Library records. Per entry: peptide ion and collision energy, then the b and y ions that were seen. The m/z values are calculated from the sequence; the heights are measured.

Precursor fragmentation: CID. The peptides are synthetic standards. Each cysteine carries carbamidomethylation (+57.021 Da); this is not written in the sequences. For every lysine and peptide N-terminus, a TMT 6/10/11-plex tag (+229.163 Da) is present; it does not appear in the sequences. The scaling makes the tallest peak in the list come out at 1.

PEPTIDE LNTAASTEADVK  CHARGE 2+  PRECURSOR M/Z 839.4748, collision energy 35
343.254;0.11 <b1>
376.276;0.22 <y1>
457.297;0.14 <b2>
475.344;1.00 <y2>
558.345;0.17 <b3>
590.371;0.09 <y3>
611.330;0.03 <y10++>
629.382;0.26 <b4>
661.408;0.21 <y4>
700.419;0.26 <b5>
787.451;0.13 <b6>
790.451;0.09 <y5>
888.499;0.06 <b7>
891.498;0.13 <y6>
978.531;0.27 <y7>
1017.541;0.20 <b8>
1049.568;0.27 <y8>
1088.578;0.10 <b9>
1120.605;0.17 <y9>
1203.605;0.97 <b10>
1221.652;0.11 <y10>
1302.674;0.15 <b11>
1335.695;0.19 <y11>

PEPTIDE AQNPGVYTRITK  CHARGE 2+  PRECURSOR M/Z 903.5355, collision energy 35
301.207;0.11 <b1>
376.276;0.06 <y1>
429.266;0.50 <b2>
543.309;0.56 <b3>
590.407;0.11 <y3>
632.385;0.17 <y9++>
640.362;0.06 <b4>
689.406;0.17 <y10++>
697.383;0.06 <b5>
715.901;0.11 <b11++>
746.509;0.11 <y4>
753.435;0.33 <y11++>
796.451;0.44 <b6>
847.556;0.17 <y5>
959.515;0.06 <b7>
1010.620;0.22 <y6>
1109.688;0.11 <y7>
1166.709;0.17 <y8>
1263.762;1.00 <y9>
1377.805;0.28 <y10>
1430.795;0.22 <b11>
1505.864;0.11 <y11>

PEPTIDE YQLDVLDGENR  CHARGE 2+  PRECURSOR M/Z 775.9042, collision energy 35
289.162;0.24 <y2>
393.234;0.11 <b1>
459.220;0.01 <y8++>
475.226;0.89 <y4>
521.292;0.16 <b2>
590.253;0.05 <y5>
634.376;0.09 <b3>
703.337;0.06 <y6>
749.403;0.75 <b4>
802.405;0.52 <y7>
848.472;0.20 <b5>
917.432;0.10 <y8>
961.556;0.16 <b6>
1030.516;0.10 <y9>
1076.583;1.00 <b7>
1133.604;0.03 <b8>
1158.575;0.08 <y10>
1262.647;0.18 <b9>
1376.690;0.05 <b10>

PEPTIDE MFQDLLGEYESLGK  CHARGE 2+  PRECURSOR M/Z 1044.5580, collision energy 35
361.211;0.12 <b1>
376.276;0.50 <y1>
433.297;0.37 <y2>
508.279;0.17 <b2>
527.785;0.05 <y7++>
546.381;0.24 <y3>
556.295;0.06 <y8++>
612.837;0.04 <y9++>
633.413;0.30 <y4>
636.338;0.13 <b3>
669.379;0.04 <y10++>
726.893;0.04 <y11++>
751.365;0.99 <b4>
762.456;0.27 <y5>
790.922;0.09 <y12++>
864.449;0.56 <b5>
925.519;0.53 <y6>
977.533;0.79 <b6>
1034.554;0.09 <b7>
1054.562;0.11 <y7>
1111.583;1.00 <y8>
1163.597;0.34 <b8>
1224.667;0.34 <y9>
1326.660;0.12 <b9>
1337.751;0.51 <y10>
1452.778;0.20 <y11>
1455.703;0.28 <b10>
1542.735;0.16 <b11>
1580.837;0.07 <y12>
1655.819;0.10 <b12>
1712.840;0.20 <b13>
1727.905;0.14 <y13>

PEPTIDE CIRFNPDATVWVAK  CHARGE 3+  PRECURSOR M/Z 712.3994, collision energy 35
330.197;0.02 <b3++>
366.734;0.03 <y4++>
376.276;0.20 <y1>
390.201;0.02 <b1>
403.731;0.01 <b4++>
447.313;0.50 <y2>
460.752;0.05 <b5++>
466.792;0.01 <y6++>
503.285;0.02 <b2>
509.279;0.01 <b6++>
546.381;0.37 <y3>
566.792;1.00 <b7++>
602.311;0.10 <b8++>
652.835;0.53 <b9++>
659.386;0.09 <b3>
665.372;0.09 <y10++>
702.369;0.45 <b10++>
732.461;0.57 <y4>
738.906;0.10 <y11++>
795.408;0.52 <b11++>
816.957;0.02 <y12++>
831.529;0.14 <y5>
844.943;0.41 <b12++>
873.499;0.03 <y13++>
880.461;0.20 <b13++>
920.497;0.03 <b5>
932.577;0.03 <y6>
1003.614;0.24 <y7>
1132.577;0.02 <b7>
1203.614;0.01 <b8>
1304.662;0.02 <b9>
1403.730;0.06 <b10>

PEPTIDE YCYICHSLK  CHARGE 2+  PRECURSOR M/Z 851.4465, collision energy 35
357.229;0.01 <y4++>
376.276;0.58 <y1>
393.234;0.22 <b1>
437.244;0.03 <y5++>
489.360;0.36 <y2>
553.264;0.32 <b2>
563.754;0.04 <b6++>
575.318;0.03 <y7++>
576.392;0.71 <y3>
607.270;0.08 <b7++>
655.333;0.16 <y8++>
663.812;0.02 <b8++>
713.451;0.56 <y4>
716.328;0.63 <b3>
829.412;1.00 <b4>
873.481;0.69 <y5>
986.565;0.42 <y6>
989.442;0.50 <b5>
1126.501;0.39 <b6>
1149.629;0.30 <y7>
1213.533;0.31 <b7>
1309.659;0.47 <y8>
1326.617;0.23 <b8>